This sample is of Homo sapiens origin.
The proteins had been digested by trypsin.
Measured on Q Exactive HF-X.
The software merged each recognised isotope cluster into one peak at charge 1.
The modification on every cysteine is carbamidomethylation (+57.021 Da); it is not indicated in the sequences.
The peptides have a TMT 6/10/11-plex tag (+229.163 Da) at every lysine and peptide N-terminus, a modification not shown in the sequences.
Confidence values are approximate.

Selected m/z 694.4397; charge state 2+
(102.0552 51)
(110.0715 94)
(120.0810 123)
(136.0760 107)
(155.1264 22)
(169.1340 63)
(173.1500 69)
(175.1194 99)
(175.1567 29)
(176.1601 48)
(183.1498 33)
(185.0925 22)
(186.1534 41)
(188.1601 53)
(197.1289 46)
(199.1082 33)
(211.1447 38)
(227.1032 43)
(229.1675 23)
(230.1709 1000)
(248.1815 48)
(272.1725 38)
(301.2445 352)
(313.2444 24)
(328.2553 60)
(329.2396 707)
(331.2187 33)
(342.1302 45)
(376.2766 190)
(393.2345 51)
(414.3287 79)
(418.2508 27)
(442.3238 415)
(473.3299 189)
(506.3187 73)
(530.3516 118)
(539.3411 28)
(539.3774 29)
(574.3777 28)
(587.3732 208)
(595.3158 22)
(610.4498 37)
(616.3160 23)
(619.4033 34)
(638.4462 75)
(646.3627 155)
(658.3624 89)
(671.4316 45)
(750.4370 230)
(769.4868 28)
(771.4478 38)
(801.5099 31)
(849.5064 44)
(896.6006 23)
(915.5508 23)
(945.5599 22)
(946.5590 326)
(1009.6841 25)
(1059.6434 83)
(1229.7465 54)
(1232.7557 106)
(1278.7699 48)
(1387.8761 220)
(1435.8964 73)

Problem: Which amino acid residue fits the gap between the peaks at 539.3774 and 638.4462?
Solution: The spacing of 99.0688 matches valine (V), whose residue mass is 99.0684.

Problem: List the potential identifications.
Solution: VLPVYGGPK [99%]

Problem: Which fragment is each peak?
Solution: y1 at 376.2766 | y2 at 473.3299 | y3 at 530.3516 | y4 at 587.3732 | y5 at 750.4370 | y6 at 849.5064 | y7 at 946.5590 | y8 at 1059.6434 | b1 at 329.2396 | b2 at 442.3238 | b3 at 539.3774 | b4 at 638.4462 | b5 at 801.5099 | b7 at 915.5508 | a1 at 301.2445 | a2 at 414.3287 | a4 at 610.4498 | prec at 1387.8761 | internal PV-CO at 169.1340 | internal LP-CO at 183.1498 | internal PV at 197.1289 | internal LP at 211.1447 | immonium Y at 136.0760 | whole tag at 230.1709

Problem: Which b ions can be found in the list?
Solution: b1, b2, b3, b4, b5 and b7.

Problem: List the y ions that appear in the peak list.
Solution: y1, y2, y3, y4, y5, y6, y7 and y8.